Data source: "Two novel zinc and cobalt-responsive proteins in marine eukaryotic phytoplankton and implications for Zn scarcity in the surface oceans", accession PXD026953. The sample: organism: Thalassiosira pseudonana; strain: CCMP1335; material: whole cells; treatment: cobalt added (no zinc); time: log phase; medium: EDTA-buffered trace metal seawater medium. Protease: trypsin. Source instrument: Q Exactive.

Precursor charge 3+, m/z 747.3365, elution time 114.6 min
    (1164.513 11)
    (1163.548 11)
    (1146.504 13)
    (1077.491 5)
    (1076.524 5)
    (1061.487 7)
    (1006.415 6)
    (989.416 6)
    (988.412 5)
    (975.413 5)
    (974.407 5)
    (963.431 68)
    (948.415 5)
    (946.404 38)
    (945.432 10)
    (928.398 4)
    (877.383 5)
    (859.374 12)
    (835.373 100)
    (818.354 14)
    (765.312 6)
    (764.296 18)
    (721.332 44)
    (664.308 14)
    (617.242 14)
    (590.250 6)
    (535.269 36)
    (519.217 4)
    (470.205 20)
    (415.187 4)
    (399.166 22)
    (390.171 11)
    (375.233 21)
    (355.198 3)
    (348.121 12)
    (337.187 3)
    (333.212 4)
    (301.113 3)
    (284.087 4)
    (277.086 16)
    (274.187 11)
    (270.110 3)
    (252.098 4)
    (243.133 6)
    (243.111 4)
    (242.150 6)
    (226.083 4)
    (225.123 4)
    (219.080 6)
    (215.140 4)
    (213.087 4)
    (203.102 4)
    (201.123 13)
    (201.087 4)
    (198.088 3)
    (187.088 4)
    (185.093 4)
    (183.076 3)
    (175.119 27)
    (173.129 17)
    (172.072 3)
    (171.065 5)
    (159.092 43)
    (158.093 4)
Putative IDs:
1. ETWAM[+15.9949]ELEASLQNGEC[+57.0215]TVR, 99%
PTMs: oxidation on M5 and carbamidomethylation on C16
Formula: C92H146N26O35S2
Error: -0.4 ppm
Matched intensity: 87%
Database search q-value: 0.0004
Ions assigned:
* 835.373 = y7
* 963.431 = y8
* 721.332 = y6
* 159.092 = immonium W
* 946.404 = y8-17
* 535.269 = y4
* 175.119 = y1
* 399.166 = b3-18
* 375.233 = y3
* 470.205 = b4-18
* 764.296 = b6
* 173.129 = internal-SL-28
* 277.086 = internal-M[+15.9949]E
* 617.242 = b5-18
* 818.354 = y7-17
* 664.308 = y5
* 1146.504 = y10-17
* 201.123 = internal-SL
* 348.121 = internal-AM[+15.9949]E
* 859.374 = b7-18
* 274.187 = y2
* 390.171 = internal-M[+15.9949]EL
* 1163.548 = y10
* 945.432 = y8-18
* 242.150 = internal-LQ
* 243.133 = internal-EL
* 1006.415 = b8
* 219.080 = internal-AM[+15.9949]
* 989.416 = b8-18 13C
* 1076.524 = y9
* 877.383 = b7
* 988.412 = b8-18
* 225.123 = internal-EL-18
* 243.111 = internal-QN
* 201.087 = internal-EA
* 215.140 = internal-EL-28
* 158.093 = y1-17
* 203.102 = a2
* 213.087 = b2-18
* 183.076 = internal-EA-18
* 172.072 = internal-NG
* 301.113 = internal-NGE